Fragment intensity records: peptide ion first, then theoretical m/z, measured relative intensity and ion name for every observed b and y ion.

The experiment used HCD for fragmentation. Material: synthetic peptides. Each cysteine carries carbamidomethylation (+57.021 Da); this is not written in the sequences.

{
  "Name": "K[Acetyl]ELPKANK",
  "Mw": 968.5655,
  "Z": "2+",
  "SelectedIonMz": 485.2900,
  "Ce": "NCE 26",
  "mass": [147.113, 261.156, 300.155, 332.193, 412.237, 413.239, 460.288, 557.341, 670.425, 709.424, 799.467, 823.467],
  "int": [310, 130, 939, 220, 30, 559, 50, 999, 989, 60, 260, 230],
  "assignment": ["y1", "y2", "b2", "y3", "b7++", "b3", "y4", "y5", "y6", "b6", "y7", "b7"]
}

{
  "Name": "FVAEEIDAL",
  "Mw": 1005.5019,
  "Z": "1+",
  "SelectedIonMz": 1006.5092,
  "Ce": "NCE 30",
  "mass": [132.102, 203.139, 247.144, 318.181, 431.250, 447.224, 560.293, 576.266, 689.350, 804.377, 875.415],
  "int": [30, 100, 999, 729, 50, 679, 70, 779, 120, 140, 50],
  "assignment": ["y1", "y2", "b2", "b3", "y4", "b4", "y5", "b5", "b6", "b7", "b8"]
}

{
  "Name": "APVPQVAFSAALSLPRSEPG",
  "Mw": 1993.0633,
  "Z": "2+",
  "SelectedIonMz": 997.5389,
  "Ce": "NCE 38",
  "mass": [169.097, 173.092, 268.166, 365.218, 493.277, 545.268, 592.345, 642.321, 755.405, 842.437, 955.521, 1026.558, 1097.595, 1184.627, 1331.695, 1402.733, 1501.801, 1629.859, 1726.912, 1825.981],
  "int": [999, 158, 184, 53, 79, 26, 53, 447, 158, 289, 237, 315, 289, 552, 552, 762, 394, 105, 394, 53],
  "assignment": ["b2", "y2", "b3", "b4", "b5", "y5", "b6", "y6", "y7", "y8", "y9", "y10", "y11", "y12", "y13", "y14", "y15", "y16", "y17", "y18"]
}

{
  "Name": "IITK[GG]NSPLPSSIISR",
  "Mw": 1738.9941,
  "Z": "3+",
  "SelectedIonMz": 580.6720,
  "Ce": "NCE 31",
  "mass": [175.119, 227.175, 262.151, 328.223, 375.235, 380.222, 434.748, 488.319, 575.351, 662.383, 706.896, 757.420, 759.436, 771.436, 868.489, 872.520, 969.573, 981.573, 1056.605, 1170.648],
  "int": [90, 180, 30, 20, 70, 450, 30, 60, 170, 260, 20, 170, 999, 60, 50, 100, 130, 80, 50, 80],
  "assignment": ["y1", "b2", "y2", "b3", "y3", "y7++", "b7++", "y4", "y5", "y6", "y12++", "y13++", "y7", "b6", "b7", "y8", "y9", "b8", "y10", "y11"]
}

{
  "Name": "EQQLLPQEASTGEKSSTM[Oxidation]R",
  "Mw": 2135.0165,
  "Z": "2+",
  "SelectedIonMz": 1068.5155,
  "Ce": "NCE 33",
  "mass": [175.119, 258.108, 386.167, 499.251, 597.266, 612.335, 725.361, 762.852, 819.394, 911.425, 1012.473, 1099.505, 1170.542, 1299.584, 1427.643, 1524.696, 1637.780],
  "int": [42, 250, 687, 562, 62, 125, 83, 458, 104, 83, 104, 125, 146, 104, 42, 999, 125],
  "assignment": ["y1", "b2", "b3", "b4", "y5", "b5", "y6", "y14++", "y15++", "y8", "y9", "y10", "y11", "y12", "y13", "y14", "y15"]
}

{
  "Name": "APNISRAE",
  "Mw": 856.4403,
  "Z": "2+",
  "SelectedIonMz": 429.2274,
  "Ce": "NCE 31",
  "mass": [148.060, 169.097, 219.098, 283.140, 320.182, 375.199, 393.709, 462.231, 575.315, 639.357, 689.358, 786.410],
  "int": [20, 80, 20, 40, 20, 50, 390, 430, 430, 10, 999, 100],
  "assignment": ["y1", "b2", "y2", "b3", "b6++", "y3", "y7++", "y4", "y5", "b6", "y6", "y7"]
}

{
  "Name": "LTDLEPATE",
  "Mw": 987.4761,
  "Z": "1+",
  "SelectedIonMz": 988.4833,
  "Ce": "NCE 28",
  "mass": [215.139, 249.108, 320.145, 330.166, 417.198, 443.250, 546.241, 572.293, 740.383, 841.430],
  "int": [20, 170, 30, 120, 999, 70, 40, 130, 40, 30],
  "assignment": ["b2", "y2", "y3", "b3", "y4", "b4", "y5", "b5", "b7", "b8"]
}

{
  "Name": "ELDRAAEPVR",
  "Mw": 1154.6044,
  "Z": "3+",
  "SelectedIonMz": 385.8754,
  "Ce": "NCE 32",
  "mass": [175.119, 186.124, 274.187, 371.240, 399.733, 457.246, 500.283, 513.788, 571.320, 585.299, 642.357, 656.336],
  "int": [559, 280, 210, 999, 120, 210, 140, 110, 50, 20, 40, 40],
  "assignment": ["y1", "y3++", "y2", "y3", "y7++", "y8++", "y4", "y9++", "y5", "b5", "y6", "b6"]
}